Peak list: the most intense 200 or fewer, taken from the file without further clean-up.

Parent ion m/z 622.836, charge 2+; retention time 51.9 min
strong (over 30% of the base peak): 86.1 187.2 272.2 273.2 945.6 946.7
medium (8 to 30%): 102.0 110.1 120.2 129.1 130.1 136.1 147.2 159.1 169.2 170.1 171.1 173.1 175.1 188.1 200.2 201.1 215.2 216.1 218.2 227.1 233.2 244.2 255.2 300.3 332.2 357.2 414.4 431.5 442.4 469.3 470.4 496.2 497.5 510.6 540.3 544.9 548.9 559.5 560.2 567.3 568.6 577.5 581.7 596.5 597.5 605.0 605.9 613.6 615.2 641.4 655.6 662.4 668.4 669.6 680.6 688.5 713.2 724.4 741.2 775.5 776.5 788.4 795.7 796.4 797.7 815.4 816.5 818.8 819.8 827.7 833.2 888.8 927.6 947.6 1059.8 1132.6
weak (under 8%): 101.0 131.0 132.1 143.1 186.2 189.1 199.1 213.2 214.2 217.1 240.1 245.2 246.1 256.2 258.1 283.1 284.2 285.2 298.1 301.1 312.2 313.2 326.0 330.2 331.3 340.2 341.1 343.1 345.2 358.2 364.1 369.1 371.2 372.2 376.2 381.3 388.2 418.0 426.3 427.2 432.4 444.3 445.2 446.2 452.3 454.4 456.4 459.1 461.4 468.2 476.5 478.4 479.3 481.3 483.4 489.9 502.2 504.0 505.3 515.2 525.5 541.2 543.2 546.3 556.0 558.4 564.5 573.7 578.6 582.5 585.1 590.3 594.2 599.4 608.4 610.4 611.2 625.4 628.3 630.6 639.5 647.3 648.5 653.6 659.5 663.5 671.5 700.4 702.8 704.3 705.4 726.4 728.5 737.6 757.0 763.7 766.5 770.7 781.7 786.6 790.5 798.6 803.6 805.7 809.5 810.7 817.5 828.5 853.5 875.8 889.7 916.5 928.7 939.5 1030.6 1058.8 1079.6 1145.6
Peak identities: 147.2 (y1+), 218.2 (y2+), 332.2 (y3+), 431.5 (y4+), 560.2 (y5+), 688.5 (y6+), 775.5 (y7+), 945.6 (y9+), 300.3 (b2+), 357.2 (b3+), 470.4 (b4+), 200.2 (y2-H2O+), 452.3 (b4-H2O+), 668.4 (b6-NH3+), 272.2 (a2+), 442.4 (a4+), 86.1 (imm. L/I), 432.4 (y4+ isotope), 776.5 (y7+ isotope), 946.7 (y9+ isotope)
Proposed sequence: WIGLSQEVNAK
Reliability: 99%
Modifications: none; Share of listed intensity explained: 23%; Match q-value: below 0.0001; Protein match: Preprotein translocase subunit Sec66 (TGME49_224960, S8F0K5); Protein positions: 120-130; Species: Toxoplasma gondii; Neutral mass: 1243.657 Da

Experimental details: Species: Toxoplasma gondii. Peptides were produced with trypsin as the protease. The instrument was Orbitrap Eclipse. Fragments were measured at unit resolution, so match them within 0.5 m/z.